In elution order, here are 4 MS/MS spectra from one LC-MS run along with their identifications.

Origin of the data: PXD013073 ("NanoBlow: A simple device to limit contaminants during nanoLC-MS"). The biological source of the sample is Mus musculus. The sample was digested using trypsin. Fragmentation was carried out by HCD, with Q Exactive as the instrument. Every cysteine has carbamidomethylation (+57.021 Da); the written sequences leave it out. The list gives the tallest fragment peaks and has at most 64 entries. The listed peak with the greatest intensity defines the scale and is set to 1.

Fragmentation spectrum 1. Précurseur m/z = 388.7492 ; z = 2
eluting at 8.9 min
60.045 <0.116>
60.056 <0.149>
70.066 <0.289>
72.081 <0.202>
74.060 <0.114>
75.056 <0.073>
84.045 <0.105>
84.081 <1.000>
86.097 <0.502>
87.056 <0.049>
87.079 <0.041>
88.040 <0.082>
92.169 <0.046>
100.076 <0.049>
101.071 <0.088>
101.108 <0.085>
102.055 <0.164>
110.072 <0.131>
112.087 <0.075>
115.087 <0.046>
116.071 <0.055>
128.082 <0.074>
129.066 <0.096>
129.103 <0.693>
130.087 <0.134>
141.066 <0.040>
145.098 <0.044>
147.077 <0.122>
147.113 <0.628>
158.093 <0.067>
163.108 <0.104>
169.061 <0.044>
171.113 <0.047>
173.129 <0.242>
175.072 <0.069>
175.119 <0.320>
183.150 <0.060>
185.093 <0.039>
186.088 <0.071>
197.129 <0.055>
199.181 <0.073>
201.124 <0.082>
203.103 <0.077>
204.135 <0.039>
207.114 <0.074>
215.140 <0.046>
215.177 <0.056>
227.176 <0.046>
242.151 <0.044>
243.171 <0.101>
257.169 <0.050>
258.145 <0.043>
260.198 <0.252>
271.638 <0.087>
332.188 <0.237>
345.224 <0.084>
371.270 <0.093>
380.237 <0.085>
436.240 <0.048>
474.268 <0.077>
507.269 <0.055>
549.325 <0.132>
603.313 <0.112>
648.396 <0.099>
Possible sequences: {"KVISTTK": 0.90}
Peaks accounted for: 84.081 [K-NH3 immonium] | 129.103 [y1-H2O+] | 147.113 [y1+] | 86.097 [L/I immonium] | 332.188 [y3-NH3+] | 72.081 [V immonium] | 130.087 [y1-NH3+] | 549.325 [y5+] | 60.045 [S immonium] | 74.060 [T immonium] | 648.396 [y6+] | 101.108 [a1+] | 380.237 [prec-NH3++] | 436.240 [y4+]

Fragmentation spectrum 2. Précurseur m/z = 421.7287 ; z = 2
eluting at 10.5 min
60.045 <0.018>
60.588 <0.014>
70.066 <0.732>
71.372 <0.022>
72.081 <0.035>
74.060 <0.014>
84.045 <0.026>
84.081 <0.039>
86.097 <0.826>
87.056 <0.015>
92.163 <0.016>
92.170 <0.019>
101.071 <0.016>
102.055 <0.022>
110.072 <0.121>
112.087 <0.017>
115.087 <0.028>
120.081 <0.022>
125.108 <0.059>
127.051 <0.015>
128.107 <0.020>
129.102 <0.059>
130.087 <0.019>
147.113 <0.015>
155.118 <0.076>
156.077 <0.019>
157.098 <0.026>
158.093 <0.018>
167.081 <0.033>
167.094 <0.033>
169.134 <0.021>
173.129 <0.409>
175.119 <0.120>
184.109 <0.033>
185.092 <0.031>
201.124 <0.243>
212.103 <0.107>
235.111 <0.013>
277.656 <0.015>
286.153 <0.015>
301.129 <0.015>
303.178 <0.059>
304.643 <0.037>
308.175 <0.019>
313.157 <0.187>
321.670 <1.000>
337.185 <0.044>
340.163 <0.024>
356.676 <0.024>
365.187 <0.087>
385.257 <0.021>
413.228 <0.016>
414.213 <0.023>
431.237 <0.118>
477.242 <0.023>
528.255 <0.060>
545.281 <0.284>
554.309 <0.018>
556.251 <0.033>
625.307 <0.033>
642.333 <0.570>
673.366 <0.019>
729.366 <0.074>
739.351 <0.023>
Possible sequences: {"LSPNQQR": 0.99}
Peaks accounted for: 321.670 [y5++] | 86.097 [L/I immonium] | 70.066 [P immonium] | 642.333 [y5+] | 173.129 [a2+] | 545.281 [y4+] | 201.124 [b2+] | 313.157 [y5-NH3++] | 175.119 [y1+] | 431.237 [y3+] | 212.103 [int. PN] | 365.187 [y6++] | 729.366 [y6+] | 528.255 [y4-NH3+] | 303.178 [y2+] | 625.307 [y5-NH3+] | 167.081 [int. SP-H2O] | 184.109 [int. PN-CO] | 185.092 [int. SP] | 157.098 [int. SP-CO] | 84.045 [Q-NH3 immonium] | 340.163 [int. PNQ] | 356.676 [y6-NH3++] | 414.213 [y3-NH3+] | 158.093 [y1-NH3+] | 60.045 [S immonium] | 112.087 [R-NH3 immonium] | 413.228 [y3-H2O+] | 101.071 [Q immonium] | 87.056 [N immonium] | 286.153 [y2-NH3+]

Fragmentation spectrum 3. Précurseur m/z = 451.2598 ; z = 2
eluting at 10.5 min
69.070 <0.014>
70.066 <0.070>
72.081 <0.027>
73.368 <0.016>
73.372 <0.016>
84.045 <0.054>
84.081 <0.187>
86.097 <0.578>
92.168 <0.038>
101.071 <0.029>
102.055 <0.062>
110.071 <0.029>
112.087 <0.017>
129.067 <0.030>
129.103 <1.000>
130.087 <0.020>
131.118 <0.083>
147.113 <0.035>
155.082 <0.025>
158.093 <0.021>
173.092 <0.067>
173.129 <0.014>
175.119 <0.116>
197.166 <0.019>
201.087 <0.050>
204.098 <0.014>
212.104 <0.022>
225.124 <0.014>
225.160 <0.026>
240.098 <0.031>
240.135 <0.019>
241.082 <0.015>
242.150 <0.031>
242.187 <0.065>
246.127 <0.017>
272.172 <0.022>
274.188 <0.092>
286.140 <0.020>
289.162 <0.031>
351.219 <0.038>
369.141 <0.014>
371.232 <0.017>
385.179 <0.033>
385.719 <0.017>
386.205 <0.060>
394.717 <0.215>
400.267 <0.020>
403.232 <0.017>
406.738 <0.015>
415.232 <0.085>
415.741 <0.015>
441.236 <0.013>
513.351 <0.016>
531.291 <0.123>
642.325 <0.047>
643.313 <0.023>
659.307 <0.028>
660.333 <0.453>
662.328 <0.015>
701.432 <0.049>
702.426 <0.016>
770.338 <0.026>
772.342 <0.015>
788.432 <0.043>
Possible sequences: {"LKEQEVR": 0.99}
Peaks accounted for: 86.097 [L/I immonium] | 660.333 [y5+] | 394.717 [y6++] | 84.081 [K-NH3 immonium] | 531.291 [y4+] | 175.119 [y1+] | 274.188 [y2+] | 242.187 [b2+] | 102.055 [E immonium] | 386.205 [y3-NH3+] | 84.045 [E-H2O immonium] | 642.325 [y5-H2O+] | 788.432 [y6+] | 101.071 [Q immonium] | 72.081 [V immonium] | 225.160 [b2-NH3+] | 643.313 [y5-NH3+] | 158.093 [y1-NH3+] | 403.232 [y3+] | 371.232 [b3+] | 385.719 [y6-H2O++] | 112.087 [R-NH3 immonium]

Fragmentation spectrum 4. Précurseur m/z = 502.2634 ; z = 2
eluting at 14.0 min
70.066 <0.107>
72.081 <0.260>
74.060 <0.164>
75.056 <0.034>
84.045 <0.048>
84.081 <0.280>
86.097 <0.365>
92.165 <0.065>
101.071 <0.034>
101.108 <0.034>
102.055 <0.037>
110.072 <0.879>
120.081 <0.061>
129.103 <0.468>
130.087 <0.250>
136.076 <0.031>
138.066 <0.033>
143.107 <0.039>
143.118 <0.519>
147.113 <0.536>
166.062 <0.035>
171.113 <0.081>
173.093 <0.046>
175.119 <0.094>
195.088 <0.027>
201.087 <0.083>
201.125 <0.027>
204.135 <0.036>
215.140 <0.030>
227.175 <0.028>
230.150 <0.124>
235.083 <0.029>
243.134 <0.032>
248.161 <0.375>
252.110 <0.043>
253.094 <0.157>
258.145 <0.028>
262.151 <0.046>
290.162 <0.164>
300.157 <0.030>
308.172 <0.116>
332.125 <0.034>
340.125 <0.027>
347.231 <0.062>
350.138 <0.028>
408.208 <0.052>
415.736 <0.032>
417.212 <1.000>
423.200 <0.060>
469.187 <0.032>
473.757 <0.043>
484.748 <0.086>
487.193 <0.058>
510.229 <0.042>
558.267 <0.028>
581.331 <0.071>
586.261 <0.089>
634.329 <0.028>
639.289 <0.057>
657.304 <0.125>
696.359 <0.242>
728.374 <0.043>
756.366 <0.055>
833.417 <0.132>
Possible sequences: {"GIHDSFVTK": 0.90}
Peaks accounted for: 417.212 [y7++] | 110.072 [H immonium] | 147.113 [y1+] | 143.118 [a2+] | 129.103 [y1-H2O+] | 248.161 [y2+] | 86.097 [L/I immonium] | 84.081 [K-NH3 immonium] | 72.081 [V immonium] | 130.087 [y1-NH3+] | 696.359 [y6+] | 290.162 [b3-H2O+] | 74.060 [T immonium] | 253.094 [int. HD] | 833.417 [y7+] | 657.304 [b6+] | 230.150 [y2-H2O+] | 308.172 [b3+] | 171.113 [b2+] | 581.331 [y5+] | 347.231 [y3+] | 120.081 [F immonium] | 423.200 [b4+] | 487.193 [int. HDSF] | 639.289 [b6-H2O+] | 756.366 [b7+] | 408.208 [y7-H2O++] | 473.757 [y8++] | 728.374 [a7+] | 510.229 [b5+] | 332.125 [int. DSF-H2O] | 101.108 [K immonium] | 350.138 [int. DSF] | 201.125 [int. VT] | 340.125 [int. HDS]